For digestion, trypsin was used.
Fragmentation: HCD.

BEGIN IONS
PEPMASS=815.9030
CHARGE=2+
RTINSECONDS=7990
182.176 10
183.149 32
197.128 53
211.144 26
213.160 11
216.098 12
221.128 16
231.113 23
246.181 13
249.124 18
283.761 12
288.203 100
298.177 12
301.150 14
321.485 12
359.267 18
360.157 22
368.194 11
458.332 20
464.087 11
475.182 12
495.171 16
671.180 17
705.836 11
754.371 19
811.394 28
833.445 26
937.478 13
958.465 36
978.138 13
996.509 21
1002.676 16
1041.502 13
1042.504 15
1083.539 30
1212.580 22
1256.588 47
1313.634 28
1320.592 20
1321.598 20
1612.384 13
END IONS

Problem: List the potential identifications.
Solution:
1) AVFTESYDEMVLVK | 0.99

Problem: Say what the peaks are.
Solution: y2 246.18; y3 359.27; internal-EMV 360.16; y4 458.33; internal-ESYD 495.17; y7 833.45; y8 996.51; y9 1083.54; y10 1212.58; y11 1313.63
Probably mixed in: VPLSQM[Oxidation]FGYSTDLR/2 at m/z 815.40, with b2 197.13; y2 288.20; y6 754.37; y7 811.39; y8 958.47; y11 1320.59